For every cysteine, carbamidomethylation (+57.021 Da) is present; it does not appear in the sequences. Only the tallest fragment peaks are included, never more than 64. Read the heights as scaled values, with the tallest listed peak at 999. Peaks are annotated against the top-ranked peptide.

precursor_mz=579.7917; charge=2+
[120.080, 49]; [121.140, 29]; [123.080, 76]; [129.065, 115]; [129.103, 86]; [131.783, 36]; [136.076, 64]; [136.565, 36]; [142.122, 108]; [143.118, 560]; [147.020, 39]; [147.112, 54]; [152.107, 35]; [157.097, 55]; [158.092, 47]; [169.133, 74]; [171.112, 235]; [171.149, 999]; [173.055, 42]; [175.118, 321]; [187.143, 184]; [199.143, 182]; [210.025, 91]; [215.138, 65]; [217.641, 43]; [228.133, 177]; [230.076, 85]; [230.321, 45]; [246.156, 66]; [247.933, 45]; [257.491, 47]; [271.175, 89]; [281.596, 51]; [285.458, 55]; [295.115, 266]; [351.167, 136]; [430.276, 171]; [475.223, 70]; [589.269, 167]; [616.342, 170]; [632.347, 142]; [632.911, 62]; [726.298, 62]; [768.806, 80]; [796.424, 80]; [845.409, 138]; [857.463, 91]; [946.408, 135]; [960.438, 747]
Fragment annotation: 158.092 y1-NH3, 171.149 a2, 173.055 internal DG, 175.118 y1, 199.143 b2, 230.076 internal DGG, 246.156 y2, 430.276 y4, 616.342 y6, 845.409 y9, 960.438 y10
Interpretation: VVDGGDGQ[Deamidated]ALAR
Estimated confidence: very strong
Formula: C47H79N15O19; Cleavages seen: 6 of 11; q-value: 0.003; From protein: Band 7 protein (SEA0026, Q54705); Protein positions: 399-410; Organism: Synechococcus elongatus

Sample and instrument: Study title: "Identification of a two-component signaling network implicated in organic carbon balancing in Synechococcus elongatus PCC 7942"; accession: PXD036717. The sample was taken from Synechococcus elongatus PCC 7942 = FACHB-805. Sample details: strain: PCC 7942; material: cells; genotype: sucrose export strain (CscB-SPS); extract: streptavidin-enriched biotinylated proteins; comparison: ManS-APEX2 bait versus parent strain without fusion. Proteins were digested with trypsin. Analysis was carried out on Q Exactive. Processing: isotope clusters collapsed and converted to charge 1; other peaks left as measured.